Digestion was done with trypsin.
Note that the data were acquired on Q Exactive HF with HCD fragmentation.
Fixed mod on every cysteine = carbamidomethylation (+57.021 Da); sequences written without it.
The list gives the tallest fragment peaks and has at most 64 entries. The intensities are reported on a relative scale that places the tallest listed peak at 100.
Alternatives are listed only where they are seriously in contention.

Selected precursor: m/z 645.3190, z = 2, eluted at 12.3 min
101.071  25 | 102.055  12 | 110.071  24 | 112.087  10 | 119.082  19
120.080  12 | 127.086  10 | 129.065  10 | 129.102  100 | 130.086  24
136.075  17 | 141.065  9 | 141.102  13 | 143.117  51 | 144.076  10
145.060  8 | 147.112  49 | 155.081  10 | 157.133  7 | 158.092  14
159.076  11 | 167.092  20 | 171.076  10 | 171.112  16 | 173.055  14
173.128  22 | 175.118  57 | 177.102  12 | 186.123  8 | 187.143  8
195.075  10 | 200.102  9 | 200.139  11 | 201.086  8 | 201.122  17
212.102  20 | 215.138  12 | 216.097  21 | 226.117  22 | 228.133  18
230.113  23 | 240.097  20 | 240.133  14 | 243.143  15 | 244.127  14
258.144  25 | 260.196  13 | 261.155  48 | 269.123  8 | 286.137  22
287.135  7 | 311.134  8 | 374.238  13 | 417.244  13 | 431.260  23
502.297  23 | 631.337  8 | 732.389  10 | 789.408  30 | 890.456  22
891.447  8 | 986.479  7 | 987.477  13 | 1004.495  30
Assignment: DGINTGTEAGINK, 99%
Modified residues: none
Precursor error: -1.9 ppm
Cleavages seen: 11 of 12
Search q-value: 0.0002
Observed mass: 1288.623 Da
Ions assigned:
101.071  25 ? | 102.055  12 imm. E | 110.071  24 ? | 112.087  10 ? | 119.082  19 ?
120.080  12 ? | 127.086  10 ? | 129.065  10 ? | 129.102  100 y_1-H2O | 130.086  24 y_1-NH3
136.075  17 ? | 141.065  9 ? | 141.102  13 ? | 143.117  51 ? | 144.076  10 ?
145.060  8 a_2 | 147.112  49 y_1 | 155.081  10 ? | 157.133  7 ? | 158.092  14 ?
159.076  11 ? | 167.092  20 ? | 171.076  10 ? | 171.112  16 ? | 173.055  14 b_2
173.128  22 ? | 175.118  57 ? | 177.102  12 ? | 186.123  8 ? | 187.143  8 ?
195.075  10 ? | 200.102  9 ? | 200.139  11 ? | 201.086  8 ? | 201.122  17 ?
212.102  20 ? | 215.138  12 ? | 216.097  21 ? | 226.117  22 ? | 228.133  18 ?
230.113  23 ? | 240.097  20 ? | 240.133  14 ? | 243.143  15 y_2-H2O | 244.127  14 y_2-NH3
258.144  25 a_3 | 260.196  13 ? | 261.155  48 y_2 | 269.123  8 ? | 286.137  22 b_3
287.135  7 ? | 311.134  8 ? | 374.238  13 y_3 | 417.244  13 ? | 431.260  23 y_4
502.297  23 y_5 | 631.337  8 y_6 | 732.389  10 y_7 | 789.408  30 y_8 | 890.456  22 y_9
891.447  8 ? | 986.479  7 y_10-H2O | 987.477  13 y_10-NH3 | 1004.495  30 y_10